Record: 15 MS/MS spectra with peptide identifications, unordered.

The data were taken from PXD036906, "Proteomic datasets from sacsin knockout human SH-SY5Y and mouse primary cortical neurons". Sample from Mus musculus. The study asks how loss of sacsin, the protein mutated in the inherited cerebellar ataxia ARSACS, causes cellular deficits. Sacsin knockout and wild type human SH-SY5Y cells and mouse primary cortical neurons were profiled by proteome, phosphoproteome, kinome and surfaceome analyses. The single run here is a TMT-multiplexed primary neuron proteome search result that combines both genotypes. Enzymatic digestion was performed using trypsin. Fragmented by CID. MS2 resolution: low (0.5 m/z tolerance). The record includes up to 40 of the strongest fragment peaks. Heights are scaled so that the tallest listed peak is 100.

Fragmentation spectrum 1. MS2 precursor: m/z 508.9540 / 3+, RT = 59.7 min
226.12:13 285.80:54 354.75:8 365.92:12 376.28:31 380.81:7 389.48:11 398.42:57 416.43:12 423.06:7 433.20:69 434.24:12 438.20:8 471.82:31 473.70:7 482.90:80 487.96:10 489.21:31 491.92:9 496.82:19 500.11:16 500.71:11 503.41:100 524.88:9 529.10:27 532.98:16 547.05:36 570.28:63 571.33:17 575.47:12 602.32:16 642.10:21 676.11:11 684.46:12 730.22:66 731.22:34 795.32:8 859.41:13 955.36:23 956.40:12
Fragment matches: 376.28 -> y1 +K[+229.1629]; 433.20 -> y2 +G; 570.28 -> y3 +H; 285.80 -> y3++; 795.32 -> y5 +PQ; 398.42 -> y5++; 602.32 -> b2 +[+229.1629]-WW; 730.22 -> b3 +Q; 955.36 -> b5 +PQ; 547.05 -> b6++ +H; 575.47 -> b7++ +G; 434.24 -> y2 iso1; 571.33 -> y3 iso1; 731.22 -> b3 iso1; 956.40 -> b5 iso1
Proposed peptides:
1. [+229.1629]-WWQPQHGK[+229.1629]	0.99
Modifications: a TMT 6/10/11-plex tag on the N-terminus and a TMT 6/10/11-plex tag on K8; Formula: C67[13C]8H107N17[15N]2O15; Bonds covered: 5 of 7; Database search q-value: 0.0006; Protein: Reelin (Reln, Q60841); Location: 1578-1585

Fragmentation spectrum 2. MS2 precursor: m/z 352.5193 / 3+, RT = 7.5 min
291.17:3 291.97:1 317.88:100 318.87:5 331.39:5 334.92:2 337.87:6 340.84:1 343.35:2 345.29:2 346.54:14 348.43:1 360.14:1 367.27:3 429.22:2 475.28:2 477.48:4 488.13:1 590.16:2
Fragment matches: 475.28 -> y4; 345.29 -> y6++ +VD; 367.27 -> b1 +[+229.1629]-H; 291.17 -> b3++ +VD; 346.54 -> precursor-H2O+++
Proposed peptides:
1. [+229.1629]-HVDDQGR	0.90
Modifications: a TMT 6/10/11-plex tag on the N-terminus; Formula: C40[13C]4H71N14[15N]O15; Bonds covered: 2 of 6; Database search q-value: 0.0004; Protein: Rho GTPase-activating protein 12 (Arhgap12, Q8C0D4); Location: 364-370

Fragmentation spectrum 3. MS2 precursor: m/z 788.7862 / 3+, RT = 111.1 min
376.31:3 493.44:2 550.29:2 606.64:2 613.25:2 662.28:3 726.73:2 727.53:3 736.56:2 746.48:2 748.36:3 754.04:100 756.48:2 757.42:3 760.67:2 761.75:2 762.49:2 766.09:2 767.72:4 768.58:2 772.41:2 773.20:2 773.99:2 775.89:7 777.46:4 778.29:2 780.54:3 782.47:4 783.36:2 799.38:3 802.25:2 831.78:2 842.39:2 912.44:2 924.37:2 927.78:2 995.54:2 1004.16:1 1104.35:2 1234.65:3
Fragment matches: 376.31 -> y1 +K[+229.1629]; 799.38 -> y5; 606.64 -> b9++; 782.47 -> y5-NH3; 757.42 -> b5-H2O; 783.36 -> y5-NH3 iso1
Proposed peptides:
1. [+229.1629]-QSGC[+57.0215]LPLLIQLLHGNDK[+229.1629]	0.90
Modifications: a TMT 6/10/11-plex tag on the N-terminus, carbamidomethylation on C4 and a TMT 6/10/11-plex tag on K17; Formula: C99[13C]8H180N26[15N]2O29S; Bonds covered: 3 of 16; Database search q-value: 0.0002; Protein: Adenomatous polyposis coli protein (Apc, Q61315); Location: 347-363

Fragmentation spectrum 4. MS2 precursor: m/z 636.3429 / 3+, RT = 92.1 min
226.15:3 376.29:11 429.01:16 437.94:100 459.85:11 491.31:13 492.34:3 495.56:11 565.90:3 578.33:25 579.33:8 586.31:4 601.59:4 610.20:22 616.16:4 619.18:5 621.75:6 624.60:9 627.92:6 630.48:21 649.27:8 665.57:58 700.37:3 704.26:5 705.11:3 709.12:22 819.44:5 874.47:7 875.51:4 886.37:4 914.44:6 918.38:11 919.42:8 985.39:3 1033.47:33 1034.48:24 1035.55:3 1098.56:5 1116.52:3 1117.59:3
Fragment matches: 376.29 -> y1 +K[+229.1629]; 491.31 -> y2 +D; 578.33 -> y3 +S; 649.27 -> y4 +A; 874.47 -> y6 +PQ; 437.94 -> y6++; 495.56 -> y7++ +D; 819.44 -> b5; 918.38 -> b6 +V; 459.85 -> b6++; 1033.47 -> b7 +D; 565.90 -> b8++ +P; 665.57 -> b10++ +QA; 709.12 -> b11++ +S; 492.34 -> y2 iso1; 579.33 -> y3 iso1; 875.51 -> y6 iso1; 1034.48 -> b7 iso1
Proposed peptides:
1. [+229.1629]-EVFVDVDPQASDK[+229.1629]	0.99
Modifications: a TMT 6/10/11-plex tag on the N-terminus and a TMT 6/10/11-plex tag on K13; Formula: C79[13C]8H137N17[15N]2O28; Bonds covered: 8 of 12; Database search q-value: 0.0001; Protein: Protein arginine methyltransferase NDUFAF7, mitochondrial (Ndufaf7, Q9CWG8); Location: 230-242

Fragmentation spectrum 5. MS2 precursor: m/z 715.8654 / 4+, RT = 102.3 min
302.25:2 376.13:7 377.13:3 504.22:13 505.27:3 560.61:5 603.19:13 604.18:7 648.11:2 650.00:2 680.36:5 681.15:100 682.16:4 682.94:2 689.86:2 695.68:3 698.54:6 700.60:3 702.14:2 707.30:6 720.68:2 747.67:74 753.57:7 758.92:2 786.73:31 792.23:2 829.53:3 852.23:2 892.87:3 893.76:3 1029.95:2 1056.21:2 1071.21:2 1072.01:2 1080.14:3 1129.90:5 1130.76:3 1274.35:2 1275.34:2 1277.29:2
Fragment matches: 376.13 -> y1 +K[+229.1629]; 504.22 -> y2 +Q; 603.19 -> y3 +V; 695.68 -> y10++; 707.30 -> y16+++; 377.13 -> b1 +[+229.1629]-M[+15.9949]; 892.87 -> b13++; 1080.14 -> b16++ +C[+57.0215]LT; 1129.90 -> b17++ +V; 505.27 -> y2 iso1; 604.18 -> y3 iso1
Proposed peptides:
1. [+229.1629]-M[+15.9949]GFC[+57.0215]TDREDINSLC[+57.0215]LTVVQK[+229.1629]	0.90
Modifications: a TMT 6/10/11-plex tag on the N-terminus, oxidation on M1, carbamidomethylation on C4, carbamidomethylation on C14 and a TMT 6/10/11-plex tag on K20; Formula: C115[13C]8H204N30[15N]2O39S3; Bonds covered: 8 of 19; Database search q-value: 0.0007; Protein: Hydroxymethylglutaryl-CoA synthase, cytoplasmic (Hmgcs1, Q8JZK9); Location: 56-75

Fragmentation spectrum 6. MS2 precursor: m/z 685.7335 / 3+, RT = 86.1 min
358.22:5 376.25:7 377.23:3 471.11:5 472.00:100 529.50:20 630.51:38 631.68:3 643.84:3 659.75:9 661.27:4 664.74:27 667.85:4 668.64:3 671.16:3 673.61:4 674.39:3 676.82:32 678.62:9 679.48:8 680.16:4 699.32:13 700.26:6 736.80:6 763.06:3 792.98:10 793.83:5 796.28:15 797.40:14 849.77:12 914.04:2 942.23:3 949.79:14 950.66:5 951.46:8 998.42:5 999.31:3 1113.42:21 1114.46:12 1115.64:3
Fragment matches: 376.25 -> y1 +K[+229.1629]; 699.32 -> y4 +PLL; 472.00 -> y6++ +SR; 529.50 -> y7++ +D; 630.51 -> y9++ +SD; 792.98 -> y12++ +PID; 849.77 -> y13++ +L; 471.11 -> b2 +[+229.1629]-QL; 796.28 -> b5 +PID; 998.42 -> b7 +SD; 1113.42 -> b8 +D; 678.62 -> b10++ or y10-H2O++; 700.26 -> y4 iso1; 999.31 -> b7 iso1; 1114.46 -> b8 iso1
Proposed peptides:
1. [+229.1629]-QLPIDSDDSRPLLK[+229.1629]	0.99
Modifications: a TMT 6/10/11-plex tag on the N-terminus and a TMT 6/10/11-plex tag on K14; Formula: C85[13C]8H157N21[15N]2O28; Bonds covered: 7 of 13; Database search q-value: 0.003; Protein: Glutamate receptor ionotropic, kainate 3 (Grik3, B1AS29); Location: 206-219

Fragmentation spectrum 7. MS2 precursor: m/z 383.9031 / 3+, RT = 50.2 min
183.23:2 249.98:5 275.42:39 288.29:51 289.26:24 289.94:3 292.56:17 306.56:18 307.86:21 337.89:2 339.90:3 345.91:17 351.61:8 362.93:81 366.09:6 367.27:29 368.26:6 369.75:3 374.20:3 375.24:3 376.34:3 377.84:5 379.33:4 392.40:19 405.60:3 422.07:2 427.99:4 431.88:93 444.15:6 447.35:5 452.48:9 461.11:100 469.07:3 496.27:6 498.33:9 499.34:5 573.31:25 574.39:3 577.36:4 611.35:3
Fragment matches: 288.29 -> y2 +LR; 573.31 -> y5 +LGD; 392.40 -> y7++ +PL; 367.27 -> b1 +[+229.1629]-H; 577.36 -> b3 +PL; 345.91 -> b4++ +L; 431.88 -> b6++ +GD; 368.26 -> b1 iso1; 574.39 -> y5 iso1
Proposed peptides:
1. [+229.1629]-HPLLGDLR	0.95
Modifications: a TMT 6/10/11-plex tag on the N-terminus; Formula: C49[13C]4H89N14[15N]O13; Bonds covered: 4 of 7

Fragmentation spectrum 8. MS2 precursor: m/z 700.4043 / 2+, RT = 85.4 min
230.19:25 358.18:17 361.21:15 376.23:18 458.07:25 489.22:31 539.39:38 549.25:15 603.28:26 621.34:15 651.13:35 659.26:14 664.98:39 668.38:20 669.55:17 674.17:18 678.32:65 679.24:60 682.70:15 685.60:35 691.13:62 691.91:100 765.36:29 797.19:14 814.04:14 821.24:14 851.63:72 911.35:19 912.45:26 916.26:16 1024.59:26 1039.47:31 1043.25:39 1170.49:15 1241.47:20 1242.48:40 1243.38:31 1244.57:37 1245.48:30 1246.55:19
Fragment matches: 376.23 -> y1 +K[+229.1629]; 489.22 -> y2 +L; 603.28 -> y3 +N; 1039.47 -> y7; 361.21 -> b1 +[+229.1629]-M; 549.25 -> b3 +TS; 797.19 -> b5 +FT; 911.35 -> b6 +N; 358.18 -> y1-H2O; 678.32 -> b4-H2O; 691.13 -> precursor-H2O++
Proposed peptides:
1. [+229.1629]-MTSFTNLK[+229.1629]	0.98
Modifications: a TMT 6/10/11-plex tag on the N-terminus and a TMT 6/10/11-plex tag on K8; Formula: C57[13C]8H108N12[15N]2O17S; Bonds covered: 5 of 7; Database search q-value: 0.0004; Protein: Ras-related protein Rab-33A (Rab33a, P97950); Location: 122-129

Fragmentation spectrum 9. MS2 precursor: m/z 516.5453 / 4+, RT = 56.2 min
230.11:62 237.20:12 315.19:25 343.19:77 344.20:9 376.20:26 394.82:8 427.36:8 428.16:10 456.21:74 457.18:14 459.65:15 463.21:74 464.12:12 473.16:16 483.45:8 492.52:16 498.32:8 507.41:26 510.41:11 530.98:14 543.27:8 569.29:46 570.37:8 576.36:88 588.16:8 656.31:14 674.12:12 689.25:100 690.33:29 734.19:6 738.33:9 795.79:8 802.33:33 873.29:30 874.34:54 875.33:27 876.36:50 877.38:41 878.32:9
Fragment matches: 376.20 -> y1 +K[+229.1629]; 473.16 -> y2 +P; 237.20 -> y2++; 588.16 -> y3 +D; 543.27 -> b7++; 689.25 -> b10++ +PPP; 738.33 -> b11++ +V; 795.79 -> b12++ +D
Proposed peptides:
1. [+229.1629]-HIDEVVYPPPVDPK[+229.1629]	0.90
Modifications: a TMT 6/10/11-plex tag on the N-terminus and a TMT 6/10/11-plex tag on K14; Formula: C91[13C]8H153N19[15N]2O26; Bonds covered: 5 of 13; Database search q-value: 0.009; Protein: Fatty acyl-CoA reductase 1 (Far1, Q922J9); Location: 162-175

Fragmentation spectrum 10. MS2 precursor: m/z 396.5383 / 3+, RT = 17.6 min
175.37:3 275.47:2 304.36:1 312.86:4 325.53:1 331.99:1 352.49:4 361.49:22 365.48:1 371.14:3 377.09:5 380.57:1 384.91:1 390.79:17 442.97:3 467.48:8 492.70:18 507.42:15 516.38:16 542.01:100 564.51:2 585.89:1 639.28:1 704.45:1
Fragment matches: 175.37 -> y1 +R; 467.48 -> y3 +YE; 361.49 -> b4++; 442.97 -> b5++ +Y; 507.42 -> b6++ +E; 352.49 -> b4-H2O++; 390.79 -> precursor-H2O+++
Proposed peptides:
1. [+229.1629]-YRGDYER	0.95
Modifications: a TMT 6/10/11-plex tag on the N-terminus; Formula: C49[13C]4H79N14[15N]O16; Bonds covered: 3 of 6; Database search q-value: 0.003

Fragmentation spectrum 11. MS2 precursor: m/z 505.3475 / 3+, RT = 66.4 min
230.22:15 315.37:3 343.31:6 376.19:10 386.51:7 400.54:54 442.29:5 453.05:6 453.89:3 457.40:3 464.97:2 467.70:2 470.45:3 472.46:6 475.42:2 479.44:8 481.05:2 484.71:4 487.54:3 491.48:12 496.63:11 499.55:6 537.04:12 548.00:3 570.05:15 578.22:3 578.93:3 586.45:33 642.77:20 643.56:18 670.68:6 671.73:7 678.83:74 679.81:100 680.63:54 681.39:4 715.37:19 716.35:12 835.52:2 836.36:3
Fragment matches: 376.19 -> y1 +K[+229.1629]; 715.37 -> y4 +PLE; 537.04 -> y5++ +K[+229.1629]; 586.45 -> y6++ +V; 343.31 -> b1 +[+229.1629]-I; 442.29 -> b2 +V; 400.54 -> b3++ +K[+229.1629]; 570.05 -> b6++ +PLE
Proposed peptides:
1. [+229.1629]-IVK[+229.1629]PLEK[+229.1629]	0.95
Modifications: a TMT 6/10/11-plex tag on the N-terminus, a TMT 6/10/11-plex tag on K3 and a TMT 6/10/11-plex tag on K7; Formula: C63[13C]12H131N12[15N]3O16; Bonds covered: 4 of 6; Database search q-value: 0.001; Protein: Nestin (Nes, Q6P5H2); Location: 872-878

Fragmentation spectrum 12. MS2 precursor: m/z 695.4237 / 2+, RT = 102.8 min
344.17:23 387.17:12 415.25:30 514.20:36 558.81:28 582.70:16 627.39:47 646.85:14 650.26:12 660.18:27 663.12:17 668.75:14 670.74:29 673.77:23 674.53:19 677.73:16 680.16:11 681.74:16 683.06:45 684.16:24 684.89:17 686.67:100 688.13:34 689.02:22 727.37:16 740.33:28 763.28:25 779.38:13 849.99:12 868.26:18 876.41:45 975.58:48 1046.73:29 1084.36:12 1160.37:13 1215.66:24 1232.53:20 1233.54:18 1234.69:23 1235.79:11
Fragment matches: 650.26 -> y5; 763.28 -> y6 +I; 876.41 -> y7 +I; 975.58 -> y8 +V; 1046.73 -> y9 +A; 344.17 -> b1 +[+229.1629]-N; 415.25 -> b2 +A; 514.20 -> b3 +V; 627.39 -> b4 +I; 740.33 -> b5 +I; 1215.66 -> b9; 387.17 -> a2; 686.67 -> precursor-H2O++
Proposed peptides:
1. [+229.1629]-NAVIIQSFIR	0.99
Modifications: a TMT 6/10/11-plex tag on the N-terminus; Formula: C61[13C]4H109N16[15N]O16; Bonds covered: 6 of 9; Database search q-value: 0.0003; Protein: Ubiquitin-protein ligase E3C (Ube3c, Q80U95); Location: 48-57

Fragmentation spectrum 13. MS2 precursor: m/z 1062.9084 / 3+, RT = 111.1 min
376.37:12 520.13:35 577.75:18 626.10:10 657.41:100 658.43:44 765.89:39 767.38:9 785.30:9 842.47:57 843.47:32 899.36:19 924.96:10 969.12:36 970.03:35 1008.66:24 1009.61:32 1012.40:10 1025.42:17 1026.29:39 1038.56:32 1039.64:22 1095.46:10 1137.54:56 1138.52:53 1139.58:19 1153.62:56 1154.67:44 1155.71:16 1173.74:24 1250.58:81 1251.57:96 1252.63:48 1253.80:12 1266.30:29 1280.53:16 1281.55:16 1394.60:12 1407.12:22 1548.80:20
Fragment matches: 376.37 -> y1 +K[+229.1629]; 657.41 -> y4 +PAL; 842.47 -> y6 +GQ; 1038.56 -> y8 +PV; 1153.62 -> y9 +D; 577.75 -> y9++; 969.12 -> y17++; 1025.42 -> y18++ +L; 1137.54 -> b8; 1250.58 -> b9 +L; 924.96 -> b15++; 767.38 -> y5-H2O; 1008.66 -> b17-H2O++; 658.43 -> y4 iso1; 843.47 -> y6 iso1; 1039.64 -> y8 iso1; 1154.67 -> y9 iso1
Proposed peptides:
1. [+229.1629]-TEFTQGMILPTVNGESVDPVGQPALK[+229.1629]	0.90
Modifications: a TMT 6/10/11-plex tag on the N-terminus and a TMT 6/10/11-plex tag on K26; Formula: C136[13C]8H234N32[15N]2O44S; Bonds covered: 8 of 25; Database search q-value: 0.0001; Protein: Activator of 90 kDa heat shock protein ATPase homolog 1 (Ahsa1, Q8BK64); Location: 157-182

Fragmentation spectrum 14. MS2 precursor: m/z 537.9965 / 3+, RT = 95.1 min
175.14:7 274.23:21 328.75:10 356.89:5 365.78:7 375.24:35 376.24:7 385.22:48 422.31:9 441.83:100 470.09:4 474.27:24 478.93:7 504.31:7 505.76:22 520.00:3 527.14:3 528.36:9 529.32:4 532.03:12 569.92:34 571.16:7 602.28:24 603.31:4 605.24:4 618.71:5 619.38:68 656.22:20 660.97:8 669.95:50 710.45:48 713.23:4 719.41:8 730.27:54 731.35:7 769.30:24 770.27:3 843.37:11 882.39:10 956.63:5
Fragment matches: 175.14 -> y1 +R; 274.23 -> y2 +V; 375.24 -> y3 +T; 474.27 -> y4 +V; 602.28 -> y5 +Q; 730.27 -> y6 +Q; 365.78 -> y6++; 843.37 -> y7 +L; 422.31 -> y7++; 956.63 -> y8 +I; 478.93 -> y8++; 528.36 -> b3 +[+229.1629]-QAV; 656.22 -> b4 +Q; 328.75 -> b4++; 769.30 -> b5 +I; 385.22 -> b5++; 882.39 -> b6 +L; 441.83 -> b6++; 505.76 -> b7++ +Q; 569.92 -> b8++ +Q; 619.38 -> b9++ +V; 669.95 -> b10++ +T; 719.41 -> b11++ +V; 660.97 -> b10-H2O++; 710.45 -> b11-H2O++; 532.03 -> precursor-H2O+++; 376.24 -> y3 iso1; 529.32 -> b3 iso1; 603.31 -> y5 iso1; 731.35 -> y6 iso1; 770.27 -> b5 iso1
Proposed peptides:
1. [+229.1629]-QAVQILQQVTVR	0.99
Modifications: a TMT 6/10/11-plex tag on the N-terminus; Formula: C68[13C]4H127N20[15N]O20; Bonds covered: 9 of 11; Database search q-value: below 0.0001; Protein: Endophilin-A1 (Sh3gl2, Q62420); Location: 228-239

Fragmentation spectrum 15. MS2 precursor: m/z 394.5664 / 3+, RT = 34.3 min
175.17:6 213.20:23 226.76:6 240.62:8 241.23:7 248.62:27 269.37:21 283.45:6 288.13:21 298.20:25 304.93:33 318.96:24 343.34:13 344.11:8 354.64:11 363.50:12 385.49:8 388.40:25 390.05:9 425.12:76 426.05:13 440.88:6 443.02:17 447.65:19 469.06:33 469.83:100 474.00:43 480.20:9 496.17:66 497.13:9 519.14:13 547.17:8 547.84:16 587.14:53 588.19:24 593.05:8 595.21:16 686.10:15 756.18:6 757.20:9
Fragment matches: 175.17 -> y1 +R; 288.13 -> y2 +L; 425.12 -> y3 +H; 213.20 -> y3++; 496.17 -> y4 +A; 248.62 -> y4++; 595.21 -> y5 +V; 298.20 -> y5++; 354.64 -> y6++ +I; 474.00 -> b2 +[+229.1629]-DE; 587.14 -> b3 +I; 757.20 -> b5 +VA; 447.65 -> b6++ +H; 388.40 -> precursor-H2O+++; 426.05 -> y3 iso1; 497.13 -> y4 iso1; 588.19 -> b3 iso1
Proposed peptides:
1. [+229.1629]-DEIVAHLR	0.99
Modifications: a TMT 6/10/11-plex tag on the N-terminus; Formula: C49[13C]4H89N14[15N]O15; Bonds covered: 6 of 7; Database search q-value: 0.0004; Protein: Complex I intermediate-associated protein 30, mitochondrial (Ndufaf1, Q9CWX2); Location: 100-107